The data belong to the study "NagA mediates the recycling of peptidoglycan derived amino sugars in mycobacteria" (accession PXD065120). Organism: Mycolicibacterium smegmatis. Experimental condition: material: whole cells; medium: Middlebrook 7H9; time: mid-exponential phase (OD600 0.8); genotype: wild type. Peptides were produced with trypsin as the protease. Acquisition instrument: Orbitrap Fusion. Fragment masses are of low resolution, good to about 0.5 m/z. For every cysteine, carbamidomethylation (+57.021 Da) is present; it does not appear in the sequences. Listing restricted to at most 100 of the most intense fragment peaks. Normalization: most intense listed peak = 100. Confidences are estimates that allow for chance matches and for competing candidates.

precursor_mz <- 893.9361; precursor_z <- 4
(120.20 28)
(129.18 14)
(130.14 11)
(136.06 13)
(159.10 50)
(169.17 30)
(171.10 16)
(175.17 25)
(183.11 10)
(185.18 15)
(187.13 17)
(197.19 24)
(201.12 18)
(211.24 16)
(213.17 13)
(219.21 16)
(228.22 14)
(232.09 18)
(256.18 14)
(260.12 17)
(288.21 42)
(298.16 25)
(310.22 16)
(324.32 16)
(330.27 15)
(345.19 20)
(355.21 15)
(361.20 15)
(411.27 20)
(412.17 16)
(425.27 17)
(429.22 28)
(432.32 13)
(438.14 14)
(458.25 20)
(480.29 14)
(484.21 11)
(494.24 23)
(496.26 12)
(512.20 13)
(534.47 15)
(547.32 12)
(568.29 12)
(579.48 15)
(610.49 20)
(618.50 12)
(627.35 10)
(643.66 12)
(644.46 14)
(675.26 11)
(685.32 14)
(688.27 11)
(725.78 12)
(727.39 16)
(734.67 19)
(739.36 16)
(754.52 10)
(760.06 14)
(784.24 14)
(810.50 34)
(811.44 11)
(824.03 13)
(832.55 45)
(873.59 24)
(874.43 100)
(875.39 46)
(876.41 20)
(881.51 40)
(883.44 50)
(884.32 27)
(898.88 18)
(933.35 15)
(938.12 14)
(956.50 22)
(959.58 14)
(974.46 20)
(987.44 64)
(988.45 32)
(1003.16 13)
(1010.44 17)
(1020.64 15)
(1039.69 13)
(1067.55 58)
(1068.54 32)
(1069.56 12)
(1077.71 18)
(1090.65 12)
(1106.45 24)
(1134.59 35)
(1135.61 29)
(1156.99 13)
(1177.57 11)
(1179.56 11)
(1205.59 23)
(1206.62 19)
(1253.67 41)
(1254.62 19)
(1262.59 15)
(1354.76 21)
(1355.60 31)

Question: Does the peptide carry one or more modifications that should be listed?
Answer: None.

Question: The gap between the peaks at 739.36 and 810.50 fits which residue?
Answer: The gap is 71.14, which matches alanine (A), residue mass 71.04.

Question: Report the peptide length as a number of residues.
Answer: Number of residues: 32.

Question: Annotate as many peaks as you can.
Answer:
* 175.17 = y1+ +R
* 288.21 = y2+ +L
* 425.27 = y3+ +H
* 213.17 = y3++
* 496.26 = y4+ +A
* 610.49 = y5+ +N
* 739.36 = y6+ +E
* 810.50 = y7+ +A
* 881.51 = y8+ +A
* 1010.44 = y9+ +E
* 1067.55 = y10+ +G
* 534.47 = y10++
* 1253.67 = y11+ +W
* 1354.76 = y12+ +T
* 832.55 = y15++ +PVL
* 883.44 = y16++ +T
* 458.25 = b4+
* 874.43 = b7+ +WTE
* 987.44 = b8+ +I
* 494.24 = b8++
* 1134.59 = b9+ +F
* 1205.59 = b10+ +A
* 1262.59 = b11+ +G
* 727.39 = b6-H2O+
* 627.35 = b5-NH3+ or y11++
* 120.20 = imm F
* 159.10 = imm W
* 811.44 = y7+ M+1
* 875.39 = b7+ M+1
* 988.45 = b8+ M+1
* 1068.54 = y10+ M+1
* 1135.61 = b9+ M+1
* 1206.62 = b10+ M+1
* 1254.62 = y11+ M+1

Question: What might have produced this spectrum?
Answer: TRAEWTEIFAGTDACVTPVLTWGEAAENAHLR
Confidence: almost certain, 99%